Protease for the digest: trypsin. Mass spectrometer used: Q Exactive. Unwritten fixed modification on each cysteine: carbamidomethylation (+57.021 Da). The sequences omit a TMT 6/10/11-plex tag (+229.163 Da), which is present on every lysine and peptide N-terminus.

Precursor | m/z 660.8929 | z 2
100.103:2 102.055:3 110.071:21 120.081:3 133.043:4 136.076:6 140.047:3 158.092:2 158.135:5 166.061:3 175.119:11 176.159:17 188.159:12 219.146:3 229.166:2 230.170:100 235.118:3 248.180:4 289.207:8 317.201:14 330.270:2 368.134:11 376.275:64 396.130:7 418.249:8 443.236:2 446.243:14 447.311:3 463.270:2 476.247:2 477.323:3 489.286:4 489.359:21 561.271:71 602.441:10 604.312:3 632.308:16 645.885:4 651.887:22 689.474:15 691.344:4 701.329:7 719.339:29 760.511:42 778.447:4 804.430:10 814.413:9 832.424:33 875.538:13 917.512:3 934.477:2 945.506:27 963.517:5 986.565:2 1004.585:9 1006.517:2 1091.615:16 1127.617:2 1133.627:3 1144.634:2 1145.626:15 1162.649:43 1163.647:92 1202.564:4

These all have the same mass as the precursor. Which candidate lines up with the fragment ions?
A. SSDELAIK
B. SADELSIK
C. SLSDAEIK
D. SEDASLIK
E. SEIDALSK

D.

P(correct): 99%
Peak identities: 102.055 immonium E | 230.170 tag ion | 289.207 a1 | 317.201 b1 | 376.275 y1 | 418.249 a2 | 446.243 b2 | 489.359 y2 | 561.271 b3 | 602.441 y3 | 604.312 a4 | 632.308 b4 | 651.887 precursor-H2O++ | 689.474 y4 | 691.344 a5 | 701.329 b5-H2O | 719.339 b5 | 760.511 y5 | 804.430 a6 | 814.413 b6-H2O | 832.424 b6 | 875.538 y6 | 917.512 a7 | 945.506 b7 | 986.565 y7-H2O | 1004.585 y7